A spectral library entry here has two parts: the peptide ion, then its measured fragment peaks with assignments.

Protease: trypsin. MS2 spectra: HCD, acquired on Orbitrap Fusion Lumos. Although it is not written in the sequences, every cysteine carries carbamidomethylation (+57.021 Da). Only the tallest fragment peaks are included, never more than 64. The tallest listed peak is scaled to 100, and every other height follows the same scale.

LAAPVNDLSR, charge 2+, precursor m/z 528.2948
84.045 4
84.081 9
86.097 49 imm L/I
115.087 3
120.081 27
129.103 29
130.087 3
136.076 11
141.103 10 internal-AP-CO
143.118 4
147.113 5
157.098 4
157.134 34 a2
169.098 7 internal-AP
169.134 31 internal-PV-CO
175.120 10 y1
177.103 3
185.129 57 b2
185.165 3
186.124 4
187.145 5
197.129 17 internal-PV
199.181 5
201.124 3 internal-LS
211.145 4
227.104 4
256.167 13 b3
260.144 5
298.178 5
304.681 7
310.178 5
312.168 6
313.686 47
329.195 17
344.166 6
349.205 6
369.251 4
373.228 3
375.237 6 y3
380.195 4
386.216 4
394.192 4
400.718 71 y7++
429.729 4
430.243 34
436.237 30 y8++
490.264 4 y4
582.337 3
587.317 15
604.307 26 y5
626.364 100
640.307 8
686.384 5
697.401 19
703.376 13 y6
787.376 27
799.470 9
800.429 51 y7
832.419 3
871.465 17 y8
886.444 14
942.502 7 y9
951.420 3
957.482 8
ID confidence: confident, 99%

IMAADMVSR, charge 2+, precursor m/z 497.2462
83.261 2
84.045 6
84.081 8
86.097 100 imm L/I
87.056 2
101.071 3
102.055 3
104.053 9 imm M
110.072 4
115.087 3 internal-AA-CO
120.081 10
129.103 16
130.087 4
136.076 46
143.082 2 internal-AA
143.119 5
147.113 8
157.134 4
169.134 64
171.113 2
173.129 19
175.091 4 internal-MA-CO
175.120 9 y1
185.129 2
185.166 25
187.145 9
193.098 3
197.129 3
201.124 8
203.086 3 internal-MA
207.114 4
213.161 4
215.140 5
217.138 85 a2
219.134 4
221.093 4
221.129 2
228.106 2
232.141 2
235.145 4
245.133 23 b2
249.161 6
258.110 2 internal-AAD
260.198 2
262.152 3 y2
316.170 7 b3
361.221 4 y3
389.151 2 internal-MAAD
404.224 2
492.262 16 y4
499.300 2
535.261 4
568.348 2
607.289 15 y5
614.327 2
662.332 3
678.326 21 y6
692.342 5
749.363 89 y7
775.458 3
777.360 18
791.412 5
832.479 6
880.404 18 y8
ID confidence: confident, 99%